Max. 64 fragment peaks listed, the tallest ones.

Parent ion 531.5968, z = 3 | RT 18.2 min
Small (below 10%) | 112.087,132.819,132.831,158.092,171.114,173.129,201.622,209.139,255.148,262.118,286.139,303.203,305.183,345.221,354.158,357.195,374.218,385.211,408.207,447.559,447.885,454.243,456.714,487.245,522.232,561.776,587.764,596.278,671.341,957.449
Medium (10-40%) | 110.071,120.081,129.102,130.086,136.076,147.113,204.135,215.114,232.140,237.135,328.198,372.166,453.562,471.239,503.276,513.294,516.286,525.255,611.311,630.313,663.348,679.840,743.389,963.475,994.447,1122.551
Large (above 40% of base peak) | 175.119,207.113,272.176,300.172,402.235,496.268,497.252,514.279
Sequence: SFHVKDSEFNPTGK
Estimated confidence: secure
Mods: none
Elemental formula: C71H105N19O23
Calculated monoisotopic mass: 1591.7631 Da
Error: +3.4 ppm
Explained intensity: 44%
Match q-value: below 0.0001
Residues whose order the peaks leave open: S1-F2, D6-E8
Assignments:
110.071  imm(H)
120.081  imm(F)
129.102  y1-H2O
130.086  y1-NH3
147.113  y1
201.622  y4++
204.135  y2
207.113  a2
300.172  b5++
305.183  y3
354.158  b3-H2O
372.166  b3
385.211  y4-NH3
402.235  y4
453.562  y12+++
456.714  b8-H2O++
471.239  b4
516.286  y5
561.776  y10++
587.764  b10-NH3++
596.278  b10++
611.311  y11++
663.348  y6
679.840  y12++
994.447  y9
1122.551  y10

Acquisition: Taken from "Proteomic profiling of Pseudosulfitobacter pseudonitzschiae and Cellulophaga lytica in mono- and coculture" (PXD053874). Species listed for the study: Cellulophaga lytica and Pseudosulfitobacter pseudonitzschiae. Conditions of this sample: material: cells from agar colonies; medium: RMAR agar (1.2% agar). Proteins were subjected to digestion with trypsin. Instrument: Orbitrap Exploris 480; fragmentation: HCD.